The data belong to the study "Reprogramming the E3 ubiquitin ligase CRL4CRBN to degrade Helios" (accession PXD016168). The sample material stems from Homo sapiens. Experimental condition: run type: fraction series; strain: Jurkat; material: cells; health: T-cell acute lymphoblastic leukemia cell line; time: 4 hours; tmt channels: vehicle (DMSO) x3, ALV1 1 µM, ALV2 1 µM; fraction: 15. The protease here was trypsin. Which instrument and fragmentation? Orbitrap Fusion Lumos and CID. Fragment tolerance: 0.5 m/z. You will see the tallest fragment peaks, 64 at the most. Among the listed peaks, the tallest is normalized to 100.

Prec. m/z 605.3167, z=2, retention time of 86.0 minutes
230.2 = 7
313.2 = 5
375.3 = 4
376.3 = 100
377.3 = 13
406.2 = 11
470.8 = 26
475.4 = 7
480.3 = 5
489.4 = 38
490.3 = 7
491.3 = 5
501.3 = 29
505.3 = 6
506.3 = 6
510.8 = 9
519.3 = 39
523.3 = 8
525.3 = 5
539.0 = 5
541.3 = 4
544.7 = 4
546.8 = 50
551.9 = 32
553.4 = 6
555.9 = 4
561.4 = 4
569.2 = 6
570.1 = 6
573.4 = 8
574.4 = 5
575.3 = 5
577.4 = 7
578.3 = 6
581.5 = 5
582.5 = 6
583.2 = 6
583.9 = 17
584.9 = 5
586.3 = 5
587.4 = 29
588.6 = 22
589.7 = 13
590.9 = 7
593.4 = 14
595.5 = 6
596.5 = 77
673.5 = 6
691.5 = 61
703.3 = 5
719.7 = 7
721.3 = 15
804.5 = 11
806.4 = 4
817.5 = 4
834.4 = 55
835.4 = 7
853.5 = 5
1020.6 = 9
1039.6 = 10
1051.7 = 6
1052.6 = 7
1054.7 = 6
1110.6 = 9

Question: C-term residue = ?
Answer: The residue is lysine (K).

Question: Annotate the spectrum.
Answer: 376.3 is y1+, 377.3 is y1+ isotope, 406.2 is b3+, 489.4 is y2+, 490.3 is y2+ isotope, 501.3 is b4-H2O+, 510.8 is y7++, 519.3 is b4+, 587.4 is y3-NH3+, 596.5 is prec-H2O++, 673.5 is y4-H2O+, 691.5 is y4+, 703.3 is b6-H2O+, 721.3 is b6+, 804.5 is y5+, 806.4 is a7+, 834.4 is b7+, 835.4 is b7+ isotope, 1020.6 is y7+

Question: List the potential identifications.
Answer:
#1 [Acetyl]-M[Oxidation]DTLSDLK[TMT6plex] - 95%

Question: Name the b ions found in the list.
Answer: b3, b4, b6 and b7.

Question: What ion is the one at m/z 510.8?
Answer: For m/z 510.8, the assignment is y7++: the last 7 residues (DTLSDLK), charge 2+.